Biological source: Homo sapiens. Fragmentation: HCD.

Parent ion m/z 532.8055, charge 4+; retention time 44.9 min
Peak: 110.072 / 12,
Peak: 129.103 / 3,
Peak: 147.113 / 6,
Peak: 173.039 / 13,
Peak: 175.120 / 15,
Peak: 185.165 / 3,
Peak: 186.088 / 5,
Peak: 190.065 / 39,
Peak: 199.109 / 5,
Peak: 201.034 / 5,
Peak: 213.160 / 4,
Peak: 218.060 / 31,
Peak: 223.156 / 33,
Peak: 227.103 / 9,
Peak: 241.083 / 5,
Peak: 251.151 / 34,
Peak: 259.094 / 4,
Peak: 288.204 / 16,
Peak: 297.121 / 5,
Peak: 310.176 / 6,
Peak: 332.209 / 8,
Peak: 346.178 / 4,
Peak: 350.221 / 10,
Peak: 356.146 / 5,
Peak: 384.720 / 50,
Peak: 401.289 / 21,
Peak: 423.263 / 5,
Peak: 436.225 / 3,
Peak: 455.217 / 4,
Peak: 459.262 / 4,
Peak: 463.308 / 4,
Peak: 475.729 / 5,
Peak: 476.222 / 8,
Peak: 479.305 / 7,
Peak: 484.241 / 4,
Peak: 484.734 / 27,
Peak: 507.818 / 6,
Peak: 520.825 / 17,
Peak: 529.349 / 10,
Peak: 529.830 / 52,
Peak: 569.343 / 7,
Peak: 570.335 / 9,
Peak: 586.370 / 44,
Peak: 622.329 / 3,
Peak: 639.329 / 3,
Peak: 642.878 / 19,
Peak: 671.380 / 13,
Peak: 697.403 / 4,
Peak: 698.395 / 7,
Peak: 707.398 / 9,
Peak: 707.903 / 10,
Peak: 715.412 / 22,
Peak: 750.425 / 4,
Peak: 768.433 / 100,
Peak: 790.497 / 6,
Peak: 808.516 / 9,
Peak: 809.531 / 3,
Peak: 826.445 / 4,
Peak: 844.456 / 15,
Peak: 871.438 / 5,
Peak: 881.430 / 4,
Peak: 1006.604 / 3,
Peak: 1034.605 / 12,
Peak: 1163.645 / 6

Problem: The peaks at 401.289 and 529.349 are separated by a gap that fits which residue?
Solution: A residue mass of 128.059, that of glutamine (Q), matches the observed gap of 128.060.

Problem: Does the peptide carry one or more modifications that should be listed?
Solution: No, none to report.

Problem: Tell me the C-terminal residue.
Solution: R, that is, arginine.

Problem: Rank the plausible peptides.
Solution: HIVLGLRPATPEEEGQIIR, probability 0.99

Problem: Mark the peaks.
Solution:
175.120,y1
288.204,y2
401.289,y3
529.349,y4
586.370,y5
715.412,y6
844.456,y7
251.151,b2
350.221,b3
463.308,b4
479.305,b9^2
529.830,b10^2
642.878,b12^2
707.398,b13^2
569.343,y5-17
697.403,y6-18
826.445,y7-18
332.209,b3-18
520.825,b10-18^2
223.156,a2
185.165,int. IV-28
186.088,int. GQ
199.109,int. TP
213.160,int. IV
227.103,int. PE
241.083,int. EE-18
259.094,int. EE
356.146,int. PEE
110.072,Imm-H
707.903,b13^2 13C